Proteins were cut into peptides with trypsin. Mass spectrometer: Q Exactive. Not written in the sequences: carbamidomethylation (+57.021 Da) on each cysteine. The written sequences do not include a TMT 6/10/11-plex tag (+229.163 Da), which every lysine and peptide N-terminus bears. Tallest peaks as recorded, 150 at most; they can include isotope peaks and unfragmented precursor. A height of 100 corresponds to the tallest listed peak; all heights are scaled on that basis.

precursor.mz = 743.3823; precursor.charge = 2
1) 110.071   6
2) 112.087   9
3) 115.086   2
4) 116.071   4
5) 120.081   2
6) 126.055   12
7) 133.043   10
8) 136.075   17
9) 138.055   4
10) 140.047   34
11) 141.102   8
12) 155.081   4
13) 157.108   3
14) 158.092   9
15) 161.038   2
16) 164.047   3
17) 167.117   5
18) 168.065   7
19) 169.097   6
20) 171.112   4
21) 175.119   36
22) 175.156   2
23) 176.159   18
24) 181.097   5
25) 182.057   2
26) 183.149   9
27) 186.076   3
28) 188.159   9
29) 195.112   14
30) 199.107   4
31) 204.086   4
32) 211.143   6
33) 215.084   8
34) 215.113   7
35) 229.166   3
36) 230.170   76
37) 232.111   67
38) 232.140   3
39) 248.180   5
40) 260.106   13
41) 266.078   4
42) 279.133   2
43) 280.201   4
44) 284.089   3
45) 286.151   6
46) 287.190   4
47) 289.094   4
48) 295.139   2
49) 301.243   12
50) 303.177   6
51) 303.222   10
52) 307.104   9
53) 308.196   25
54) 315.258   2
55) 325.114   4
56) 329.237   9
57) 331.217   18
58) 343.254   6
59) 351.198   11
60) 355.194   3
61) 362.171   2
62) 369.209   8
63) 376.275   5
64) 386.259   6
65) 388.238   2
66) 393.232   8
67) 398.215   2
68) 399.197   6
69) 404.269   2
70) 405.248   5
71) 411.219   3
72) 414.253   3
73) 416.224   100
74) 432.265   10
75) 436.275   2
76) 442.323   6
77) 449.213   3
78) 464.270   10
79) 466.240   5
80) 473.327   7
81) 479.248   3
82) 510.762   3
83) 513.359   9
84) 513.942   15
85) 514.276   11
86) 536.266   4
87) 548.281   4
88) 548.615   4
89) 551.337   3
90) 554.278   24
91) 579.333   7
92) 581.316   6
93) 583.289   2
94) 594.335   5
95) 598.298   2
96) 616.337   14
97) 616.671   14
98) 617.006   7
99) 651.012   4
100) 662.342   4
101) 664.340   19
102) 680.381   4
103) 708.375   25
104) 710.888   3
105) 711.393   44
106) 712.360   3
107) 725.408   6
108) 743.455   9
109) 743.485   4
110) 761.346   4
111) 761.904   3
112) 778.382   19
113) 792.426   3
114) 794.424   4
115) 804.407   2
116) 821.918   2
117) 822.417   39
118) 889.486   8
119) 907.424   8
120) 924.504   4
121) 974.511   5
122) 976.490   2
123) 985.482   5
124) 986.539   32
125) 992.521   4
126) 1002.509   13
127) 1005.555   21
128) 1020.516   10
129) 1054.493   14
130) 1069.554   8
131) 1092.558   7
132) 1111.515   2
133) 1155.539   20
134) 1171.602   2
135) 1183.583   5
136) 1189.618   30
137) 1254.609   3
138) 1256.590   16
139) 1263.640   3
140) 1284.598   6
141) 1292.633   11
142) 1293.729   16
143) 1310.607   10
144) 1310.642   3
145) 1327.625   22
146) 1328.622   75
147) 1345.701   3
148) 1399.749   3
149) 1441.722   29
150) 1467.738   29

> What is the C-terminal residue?
R (arginine).

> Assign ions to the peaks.
175.119 (y1+ +R) | 232.140 (y2+ +G) | 303.177 (y3+ +A) | 466.240 (y4+ +Y) | 664.340 (y6+ +PT) | 778.382 (y7+ +N) | 907.424 (y8+ +E) | 1054.493 (y9+ +F) | 1155.539 (y10+ +T) | 331.217 (b1+ +T) | 432.265 (b2+ +T) | 579.333 (b3+ +F) | 708.375 (b4+ +E) | 822.417 (b5+ +N) | 1020.516 (b7+ +PT) | 1183.583 (b8+ +Y) | 1254.609 (b9+ +A) | 157.108 (y1-H2O+) | 158.092 (y1-NH3+) | 215.113 (y2-NH3+) | 286.151 (y3-NH3+) | 449.213 (y4-NH3+) | 414.253 (b2-H2O+) | 804.407 (b5-H2O+) | 1002.509 (b7-H2O+) | 303.222 (a1+) | 404.269 (a2+) | 551.337 (a3+) | 680.381 (a4+) | 794.424 (a5+) | 992.521 (a7+) | 362.171 (PTY internal) | 112.087 (immonium R-NH3) | 120.081 (immonium F) | 136.075 (immonium Y) | 230.170 (intact tag)

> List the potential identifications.
TTFENPTYAGR (confident, 99%)

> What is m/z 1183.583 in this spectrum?
The ion b8+ accounts for m/z 1183.583: the first 8 residues (TTFENPTY), charge 1+.

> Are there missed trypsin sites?
Zero missed sites.

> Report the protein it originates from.
Integrin beta (NEMVEDRAFT_v1g91193, A7RRW0), residues 747 to 757.